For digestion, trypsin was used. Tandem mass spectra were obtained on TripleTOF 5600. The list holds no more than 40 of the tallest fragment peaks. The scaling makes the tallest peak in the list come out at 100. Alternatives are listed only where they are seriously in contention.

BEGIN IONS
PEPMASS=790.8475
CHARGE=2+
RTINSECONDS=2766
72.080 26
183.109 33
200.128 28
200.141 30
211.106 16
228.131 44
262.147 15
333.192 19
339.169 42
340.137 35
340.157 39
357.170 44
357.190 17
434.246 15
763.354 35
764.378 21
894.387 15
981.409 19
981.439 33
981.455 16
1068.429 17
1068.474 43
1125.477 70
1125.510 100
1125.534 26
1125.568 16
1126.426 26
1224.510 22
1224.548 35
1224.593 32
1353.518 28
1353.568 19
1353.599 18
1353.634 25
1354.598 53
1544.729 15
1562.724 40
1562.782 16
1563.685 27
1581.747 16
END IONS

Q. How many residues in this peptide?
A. It has 15 residues.

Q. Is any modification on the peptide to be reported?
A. No, nothing to report.

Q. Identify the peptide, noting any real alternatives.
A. QVEVGSSMSNQTASR, probability 99%

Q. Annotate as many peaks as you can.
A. 1125.51 -> y(11), 357.17 -> b(3), 228.13 -> b(2), 1068.47 -> y(10), 339.17 -> b(3)-H2O, 340.16 -> b(3)-NH3, 763.35 -> y(7), 1224.55 -> y(12), 981.44 -> y(9), 200.14 -> a(2), 72.08 -> immonium V, 333.19 -> y(3), 1353.60 -> y(13), 211.11 -> b(2)-NH3, 434.25 -> y(4), 894.39 -> y(8), 262.15 -> y(2)